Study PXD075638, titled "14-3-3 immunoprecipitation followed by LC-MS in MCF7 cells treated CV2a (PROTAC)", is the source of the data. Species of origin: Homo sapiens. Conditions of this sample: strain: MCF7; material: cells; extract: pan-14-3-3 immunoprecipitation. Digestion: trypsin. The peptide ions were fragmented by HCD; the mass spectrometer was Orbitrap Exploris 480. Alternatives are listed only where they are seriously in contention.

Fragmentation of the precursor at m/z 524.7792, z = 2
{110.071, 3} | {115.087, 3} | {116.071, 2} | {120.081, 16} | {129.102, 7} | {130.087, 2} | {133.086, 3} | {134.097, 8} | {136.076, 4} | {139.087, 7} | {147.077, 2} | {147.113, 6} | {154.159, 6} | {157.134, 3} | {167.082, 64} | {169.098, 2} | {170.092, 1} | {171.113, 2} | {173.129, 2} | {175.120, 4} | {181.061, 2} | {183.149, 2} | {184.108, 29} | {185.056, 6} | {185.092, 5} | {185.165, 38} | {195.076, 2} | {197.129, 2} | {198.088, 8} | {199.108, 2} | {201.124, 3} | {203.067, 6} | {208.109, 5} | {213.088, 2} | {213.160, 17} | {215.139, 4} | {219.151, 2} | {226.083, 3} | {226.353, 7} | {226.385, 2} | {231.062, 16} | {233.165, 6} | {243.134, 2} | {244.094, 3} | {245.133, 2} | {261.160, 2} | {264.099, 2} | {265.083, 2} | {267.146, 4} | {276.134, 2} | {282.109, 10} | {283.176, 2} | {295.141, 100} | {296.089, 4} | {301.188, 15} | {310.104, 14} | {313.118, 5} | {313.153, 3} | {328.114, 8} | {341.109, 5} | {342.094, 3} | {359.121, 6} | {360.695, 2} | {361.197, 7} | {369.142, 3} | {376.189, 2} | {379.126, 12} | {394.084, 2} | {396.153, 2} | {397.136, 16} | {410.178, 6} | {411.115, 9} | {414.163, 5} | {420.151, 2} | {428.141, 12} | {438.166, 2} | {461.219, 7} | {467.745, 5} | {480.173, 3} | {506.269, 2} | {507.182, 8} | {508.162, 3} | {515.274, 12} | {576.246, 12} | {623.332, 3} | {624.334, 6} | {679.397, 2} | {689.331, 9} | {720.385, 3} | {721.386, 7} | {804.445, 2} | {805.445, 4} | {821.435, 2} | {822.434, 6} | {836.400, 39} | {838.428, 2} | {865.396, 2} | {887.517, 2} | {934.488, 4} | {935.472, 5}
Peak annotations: y7+ (836.400), a2+ (185.165), b2+ (213.160), immonium F (120.081), y3+ (301.188), y5+ (576.246), y6+ (689.331), y4+ (461.219), y1-H2O+ (129.102), y1+ (147.113), y8+ (935.472), y1-NH3+ (130.087), int(FID) (376.189), y3-H2O+ (283.176)
Sequence: LVFIDC[+57.0215]PGK
Confidence: 99%
Theoretical neutral mass: 1047.5423 Da
Precursor error: +1.5 ppm
Matched intensity: 24%
Residues the ladder does not order: P7-G8